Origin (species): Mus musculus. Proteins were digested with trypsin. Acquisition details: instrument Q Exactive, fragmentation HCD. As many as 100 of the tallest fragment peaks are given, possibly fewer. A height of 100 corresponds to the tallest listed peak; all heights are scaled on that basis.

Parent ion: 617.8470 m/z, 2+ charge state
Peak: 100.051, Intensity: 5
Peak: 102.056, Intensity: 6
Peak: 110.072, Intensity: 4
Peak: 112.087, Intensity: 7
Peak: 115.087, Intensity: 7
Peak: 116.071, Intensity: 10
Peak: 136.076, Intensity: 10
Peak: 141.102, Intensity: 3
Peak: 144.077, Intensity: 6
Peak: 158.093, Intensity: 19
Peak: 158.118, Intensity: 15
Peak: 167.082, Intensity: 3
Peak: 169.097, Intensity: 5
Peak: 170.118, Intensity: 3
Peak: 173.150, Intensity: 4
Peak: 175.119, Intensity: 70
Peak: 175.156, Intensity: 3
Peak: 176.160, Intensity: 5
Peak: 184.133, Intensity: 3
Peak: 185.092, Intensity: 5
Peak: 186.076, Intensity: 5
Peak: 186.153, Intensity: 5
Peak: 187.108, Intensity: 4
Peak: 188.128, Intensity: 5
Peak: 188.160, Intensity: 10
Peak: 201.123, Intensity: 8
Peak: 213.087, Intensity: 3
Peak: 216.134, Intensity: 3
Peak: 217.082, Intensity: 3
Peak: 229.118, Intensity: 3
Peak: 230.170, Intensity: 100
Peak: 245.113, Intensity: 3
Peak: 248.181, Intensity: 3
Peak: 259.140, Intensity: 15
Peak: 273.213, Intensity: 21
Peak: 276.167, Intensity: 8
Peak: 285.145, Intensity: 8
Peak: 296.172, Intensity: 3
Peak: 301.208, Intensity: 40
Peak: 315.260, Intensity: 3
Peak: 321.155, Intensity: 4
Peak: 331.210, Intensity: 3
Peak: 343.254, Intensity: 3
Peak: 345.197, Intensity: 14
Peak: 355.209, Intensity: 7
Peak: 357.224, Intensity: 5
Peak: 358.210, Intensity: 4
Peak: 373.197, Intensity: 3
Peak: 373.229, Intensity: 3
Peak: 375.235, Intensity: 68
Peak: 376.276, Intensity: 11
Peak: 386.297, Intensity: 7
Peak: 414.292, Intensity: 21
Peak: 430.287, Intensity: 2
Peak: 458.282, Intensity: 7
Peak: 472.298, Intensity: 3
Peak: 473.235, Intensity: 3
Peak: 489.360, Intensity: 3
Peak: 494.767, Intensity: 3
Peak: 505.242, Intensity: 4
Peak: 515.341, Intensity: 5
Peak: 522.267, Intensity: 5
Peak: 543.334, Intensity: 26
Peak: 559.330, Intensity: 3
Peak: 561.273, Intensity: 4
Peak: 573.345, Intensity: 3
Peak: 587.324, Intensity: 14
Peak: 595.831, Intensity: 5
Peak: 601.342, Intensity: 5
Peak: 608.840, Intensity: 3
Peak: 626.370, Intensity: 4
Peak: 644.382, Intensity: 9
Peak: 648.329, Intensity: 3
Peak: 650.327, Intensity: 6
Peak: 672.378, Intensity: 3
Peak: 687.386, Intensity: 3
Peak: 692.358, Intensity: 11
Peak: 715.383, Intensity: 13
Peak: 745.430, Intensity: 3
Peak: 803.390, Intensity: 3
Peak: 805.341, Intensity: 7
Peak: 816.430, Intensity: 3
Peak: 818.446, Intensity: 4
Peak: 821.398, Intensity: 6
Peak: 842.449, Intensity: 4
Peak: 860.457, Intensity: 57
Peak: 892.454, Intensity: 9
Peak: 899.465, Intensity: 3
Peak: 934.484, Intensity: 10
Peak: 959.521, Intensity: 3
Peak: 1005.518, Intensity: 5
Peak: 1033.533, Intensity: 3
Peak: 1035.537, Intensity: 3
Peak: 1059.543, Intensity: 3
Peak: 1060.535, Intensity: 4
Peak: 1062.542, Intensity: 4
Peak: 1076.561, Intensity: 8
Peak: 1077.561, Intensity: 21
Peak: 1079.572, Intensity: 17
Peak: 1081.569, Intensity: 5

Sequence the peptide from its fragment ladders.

Given a precursor m/z of 617.8470 and a charge of 2+, the neutral mass equals 1233.679 Da.

The y-ion series, read from the C-terminus, with a start of 19.018 (water plus a proton):
y1 175.119: +156.101 = R
y2 276.167: +101.048 = T
y3 375.235: +99.068 = V
y(n) 692.358: +317.123 = a gap that could be M + W
y(n) 821.398: +129.040 = E
y(n) 934.484: +113.086 = L/I
Taking the last y ion from MH+ leaves 300.20 = A with the terminal +229.16

From a start of one proton (1.007), the b ions read from the N-terminal end:
b1 301.208: +300.201 = A with the terminal +229.16
b2 414.292: +113.084 = L/I
b3 543.334: +129.042 = E
b4 644.382: +101.048 = T
b5 745.430: +101.048 = T
b6 860.457: +115.027 = D
b7 959.521: +99.064 = V
End of the b ladder to MH+ - H2O: 257.16 = a gap that could be R + T

Answer: the peptide is (+229.16)-AIETTDVTR, with calculated mass 1233.677 Da. The steps do not tell L from I, so the letters chosen there are not shown by the ladders.

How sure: 0.99
Fragment ions: Imm-E (102.056), Imm-R-NH3 (112.087), y1-NH3 (158.093), y1 (175.119), internal VT (201.123), internal TD (217.082), intact tag (230.170), y2-NH3 (259.140), a1 (273.213), y2 (276.167), b1 (301.208), y3-H2O (357.224), y3-NH3 (358.210), y3 (375.235), a2 (386.297), b2 (414.292), y4-NH3 (473.235), a3 (515.341), b3 (543.334), precursor-H2O^2+ (608.840), b4-H2O (626.370), b4 (644.382), y6 (692.358), b5 (745.430), y7-H2O (803.390), y7 (821.398), b6-H2O (842.449), b6 (860.457), y8 (934.484), b7 (959.521)
Likely interfering peptide: (+229.16)-DLEQPSYR (2+), giving b2 (458.282), y4 (522.267), b3 (587.324), y5 (650.327), b4 (715.383), y7 (892.454), b6 (899.465)